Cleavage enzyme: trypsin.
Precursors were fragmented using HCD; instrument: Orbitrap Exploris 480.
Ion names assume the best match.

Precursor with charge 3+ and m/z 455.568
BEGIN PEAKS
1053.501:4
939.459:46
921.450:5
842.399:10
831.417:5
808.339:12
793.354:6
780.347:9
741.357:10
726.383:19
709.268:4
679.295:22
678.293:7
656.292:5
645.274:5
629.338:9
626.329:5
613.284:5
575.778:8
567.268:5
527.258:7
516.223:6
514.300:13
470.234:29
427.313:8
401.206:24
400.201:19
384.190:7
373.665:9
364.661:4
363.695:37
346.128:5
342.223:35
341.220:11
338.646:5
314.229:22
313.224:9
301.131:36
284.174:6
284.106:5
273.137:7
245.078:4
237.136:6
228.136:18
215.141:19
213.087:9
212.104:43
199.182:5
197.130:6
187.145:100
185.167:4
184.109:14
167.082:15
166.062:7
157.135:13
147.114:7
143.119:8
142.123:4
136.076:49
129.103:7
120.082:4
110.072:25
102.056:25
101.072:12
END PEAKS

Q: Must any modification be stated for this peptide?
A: No, nothing to report.

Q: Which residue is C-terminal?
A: K (lysine).

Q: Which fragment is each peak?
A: 147.114 -> y1 +K, 284.174 -> y2 +H, 626.329 -> y5 +ENV, 741.357 -> y6 +D, 842.399 -> y7 +T, 939.459 -> y8 +P, 470.234 -> y8^2+, 1053.501 -> y9 +N, 527.258 -> y9^2+, 575.778 -> y10^2+ +P, 384.190 -> y10^3+, 215.141 -> b2 +TI, 129.103 -> y1-18, 921.450 -> y8-18, 567.268 -> y10-17^2+, 197.130 -> b2-18, 187.145 -> a2, 346.128 -> int TDE, 656.292 -> int PTDENV, 102.056 -> Imm-E, 110.072 -> Imm-H

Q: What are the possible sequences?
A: TIPNPTDENVHK (confidence 99%)